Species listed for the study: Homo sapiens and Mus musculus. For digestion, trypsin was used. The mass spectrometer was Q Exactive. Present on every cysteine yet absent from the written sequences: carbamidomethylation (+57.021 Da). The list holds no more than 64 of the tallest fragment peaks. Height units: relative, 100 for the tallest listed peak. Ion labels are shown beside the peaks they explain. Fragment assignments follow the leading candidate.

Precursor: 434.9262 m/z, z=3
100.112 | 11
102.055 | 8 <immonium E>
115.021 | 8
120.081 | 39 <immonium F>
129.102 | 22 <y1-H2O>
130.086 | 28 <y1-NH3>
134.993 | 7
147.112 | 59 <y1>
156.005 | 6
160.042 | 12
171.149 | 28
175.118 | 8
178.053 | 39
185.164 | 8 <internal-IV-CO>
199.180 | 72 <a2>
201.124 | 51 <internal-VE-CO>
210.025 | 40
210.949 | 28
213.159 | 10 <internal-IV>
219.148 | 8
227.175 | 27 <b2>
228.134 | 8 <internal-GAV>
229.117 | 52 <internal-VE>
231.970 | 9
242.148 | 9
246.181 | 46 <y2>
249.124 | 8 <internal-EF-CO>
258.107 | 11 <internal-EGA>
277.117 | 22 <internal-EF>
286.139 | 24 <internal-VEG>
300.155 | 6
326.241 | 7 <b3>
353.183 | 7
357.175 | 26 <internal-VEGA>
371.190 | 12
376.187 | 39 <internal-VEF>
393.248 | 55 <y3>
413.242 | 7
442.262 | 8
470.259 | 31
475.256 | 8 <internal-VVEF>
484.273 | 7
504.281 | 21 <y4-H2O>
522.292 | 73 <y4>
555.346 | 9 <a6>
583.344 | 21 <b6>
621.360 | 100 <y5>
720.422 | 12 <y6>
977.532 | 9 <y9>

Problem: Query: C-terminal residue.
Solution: The residue is lysine (K).

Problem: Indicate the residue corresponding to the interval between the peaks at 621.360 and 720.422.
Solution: The gap equals 99.062 and corresponds to valine (V), which has a residue mass of 99.068.

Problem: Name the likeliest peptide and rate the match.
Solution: LIVEGAVVEFVK
Certainty: very high

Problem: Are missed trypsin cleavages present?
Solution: Count: 0.

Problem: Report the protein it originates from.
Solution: Titin (TTN, Q8WZ42, Homo sapiens), residues 2260 to 2271; it is shared, with other genes numbering 1.

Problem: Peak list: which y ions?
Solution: y1, y2, y3, y4, y5, y6 and y9.

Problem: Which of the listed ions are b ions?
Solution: b2, b3 and b6.